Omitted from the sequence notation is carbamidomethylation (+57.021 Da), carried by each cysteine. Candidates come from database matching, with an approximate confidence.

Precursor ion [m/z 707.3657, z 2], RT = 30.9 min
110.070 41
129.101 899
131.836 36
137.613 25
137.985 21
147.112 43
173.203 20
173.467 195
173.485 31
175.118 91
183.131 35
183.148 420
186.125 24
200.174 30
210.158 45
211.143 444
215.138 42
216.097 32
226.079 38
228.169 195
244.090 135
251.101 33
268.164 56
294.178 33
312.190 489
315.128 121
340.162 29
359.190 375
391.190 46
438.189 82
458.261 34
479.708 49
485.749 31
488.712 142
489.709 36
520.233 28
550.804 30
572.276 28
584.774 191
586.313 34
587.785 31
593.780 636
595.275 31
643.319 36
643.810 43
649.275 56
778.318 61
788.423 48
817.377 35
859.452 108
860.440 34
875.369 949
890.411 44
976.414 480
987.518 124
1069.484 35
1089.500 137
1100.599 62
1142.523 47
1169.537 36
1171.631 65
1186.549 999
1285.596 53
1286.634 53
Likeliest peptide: KVPLTPEEESER
Confidence: confident
Lower-ranked matches: n/a
PTMs: none
Species: Labeo rohita
Residues the ladder does not order: S10-E11
Annotation:
  175.118 y1
  200.174 a2
  210.158 b2-H2O
  211.143 b2-NH3
  215.138 int. LT
  228.169 b2
  294.178 int. PLT-H2O
  312.190 int. PLT
  391.190 y3
  438.189 y7++
  479.708 y8-H2O++
  488.712 y8++
  520.233 y4
  584.774 y10-H2O++
  593.780 y10++
  643.319 y11++
  649.275 y5
  778.318 y6
  875.369 y7
  976.414 y8
  1089.500 y9
  1186.549 y10

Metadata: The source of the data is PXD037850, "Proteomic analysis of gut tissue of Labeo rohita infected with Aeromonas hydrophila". Organism of origin: Labeo rohita. Recorded for this sample: material: intestine tissue; treatment: vehicle (PBS injection); time: 48 hours post infection. Digestion of the proteins employed trypsin. Measured on Orbitrap Fusion (HCD).